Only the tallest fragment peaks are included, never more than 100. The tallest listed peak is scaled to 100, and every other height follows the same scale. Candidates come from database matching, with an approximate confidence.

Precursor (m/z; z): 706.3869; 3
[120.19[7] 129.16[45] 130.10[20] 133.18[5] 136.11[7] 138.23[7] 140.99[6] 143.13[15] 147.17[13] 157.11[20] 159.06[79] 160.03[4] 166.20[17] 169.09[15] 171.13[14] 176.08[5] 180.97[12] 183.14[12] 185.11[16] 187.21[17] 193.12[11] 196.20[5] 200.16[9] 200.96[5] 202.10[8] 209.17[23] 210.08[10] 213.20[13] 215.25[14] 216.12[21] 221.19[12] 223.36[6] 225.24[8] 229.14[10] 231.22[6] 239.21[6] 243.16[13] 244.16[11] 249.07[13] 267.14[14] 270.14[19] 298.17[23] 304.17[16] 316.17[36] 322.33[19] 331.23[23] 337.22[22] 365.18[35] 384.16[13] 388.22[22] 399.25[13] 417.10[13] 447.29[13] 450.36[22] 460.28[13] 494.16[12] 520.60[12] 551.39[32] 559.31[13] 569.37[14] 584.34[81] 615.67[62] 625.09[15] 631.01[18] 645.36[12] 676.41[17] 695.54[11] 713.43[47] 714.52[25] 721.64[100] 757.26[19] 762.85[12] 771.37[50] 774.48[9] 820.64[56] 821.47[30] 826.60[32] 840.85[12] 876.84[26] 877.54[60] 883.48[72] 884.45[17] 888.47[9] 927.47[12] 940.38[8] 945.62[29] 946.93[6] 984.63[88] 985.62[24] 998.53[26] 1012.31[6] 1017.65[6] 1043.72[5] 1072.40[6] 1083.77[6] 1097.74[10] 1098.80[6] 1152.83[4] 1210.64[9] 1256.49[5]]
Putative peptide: GVAHLVVPDEVQVIQSDRR [confident, 99%]
Modified residues: none | Calculated monoisotopic mass: 2116.1389 Da | Intensity explained: 30% | Bond coverage: 11 of 18 | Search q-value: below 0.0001 | Organism: Mycolicibacterium smegmatis
What each peak is:
| m/z | ion |
|---|---|
| 331.23 | y2 |
| 166.20 | y2²⁺ |
| 267.14 | y4²⁺ |
| 774.48 | y6 |
| 615.67 | y10²⁺ |
| 721.64 | y12²⁺ |
| 771.37 | y13²⁺ |
| 820.64 | y14²⁺ |
| 876.84 | y15²⁺ |
| 945.62 | y16²⁺ |
| 631.01 | y16³⁺ |
| 157.11 | b2 |
| 365.18 | b4 |
| 183.14 | b4²⁺ |
| 676.41 | b7 |
| 888.47 | b9 |
| 1017.65 | b10 |
| 460.28 | b5-H2O |
| 129.16 | a2 |
| 200.16 | a3 |
| 337.22 | a4 |

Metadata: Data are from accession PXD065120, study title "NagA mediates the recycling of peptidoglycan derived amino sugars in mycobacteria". In terms of species, the sample is from Mycolicibacterium smegmatis. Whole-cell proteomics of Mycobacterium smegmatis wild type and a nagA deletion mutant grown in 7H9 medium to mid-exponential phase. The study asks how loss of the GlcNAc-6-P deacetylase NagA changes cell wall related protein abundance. Cleaved with trypsin. Mass spectrometer: Orbitrap Fusion. Low-resolution MS/MS; allow 0.5 m/z on fragment masses.